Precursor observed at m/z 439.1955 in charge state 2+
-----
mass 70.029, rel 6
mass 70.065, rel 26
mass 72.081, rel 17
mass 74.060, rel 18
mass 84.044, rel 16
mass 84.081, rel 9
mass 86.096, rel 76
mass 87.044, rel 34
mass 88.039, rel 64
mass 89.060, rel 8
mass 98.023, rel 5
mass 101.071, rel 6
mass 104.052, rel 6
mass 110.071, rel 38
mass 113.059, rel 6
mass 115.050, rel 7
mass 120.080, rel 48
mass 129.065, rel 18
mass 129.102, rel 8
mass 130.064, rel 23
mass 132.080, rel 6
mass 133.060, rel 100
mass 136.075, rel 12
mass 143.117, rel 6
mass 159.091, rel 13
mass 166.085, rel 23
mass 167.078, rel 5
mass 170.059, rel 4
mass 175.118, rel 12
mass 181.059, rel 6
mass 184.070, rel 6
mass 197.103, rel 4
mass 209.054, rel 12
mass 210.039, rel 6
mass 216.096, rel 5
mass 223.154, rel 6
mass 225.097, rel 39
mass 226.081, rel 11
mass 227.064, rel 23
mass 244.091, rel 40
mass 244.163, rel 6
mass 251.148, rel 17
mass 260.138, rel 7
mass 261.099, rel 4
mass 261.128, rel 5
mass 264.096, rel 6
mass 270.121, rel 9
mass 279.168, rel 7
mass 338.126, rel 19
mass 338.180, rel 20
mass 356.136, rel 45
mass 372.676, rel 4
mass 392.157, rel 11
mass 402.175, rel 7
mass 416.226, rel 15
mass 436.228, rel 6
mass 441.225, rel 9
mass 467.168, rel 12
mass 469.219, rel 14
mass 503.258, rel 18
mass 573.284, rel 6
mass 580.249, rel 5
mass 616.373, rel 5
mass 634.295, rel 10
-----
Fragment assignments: 84.044 is Q-NH3 immonium; 86.096 is L/I immonium; 88.039 is a1; 101.071 is Q immonium; 104.052 is M immonium; 110.071 is H immonium; 120.080 is F immonium; 166.085 is y1; 216.096 is a2; 226.081 is b2-H2O; 227.064 is b2-NH3; 244.091 is b2; 279.168 is y2; 338.126 is internal MSH-H2O; 338.180 is internal SHL; 356.136 is internal MSH; 372.676 is y6-H2O^2; 416.226 is y3; 469.219 is internal MSHL; 503.258 is y4; 634.295 is y5
Assignment: DQMSHLF (high, 98%)
Formula: C38H56N10O12S
Calculated mass: 876.3800 Da
Mass error: -4.0 ppm
Cleavages seen: 5 of 6
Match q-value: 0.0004
From protein: Multifunctional protein CAD (CAD, P27708)
Position in protein: 1935-1941
Protein's organism: Homo sapiens
Measured neutral mass: 876.376 Da
Specificity: one end was not made by the enzyme

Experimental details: organism=Homo sapiens. Cleaved with trypsin. Instrument and fragmentation method: Q Exactive, HCD.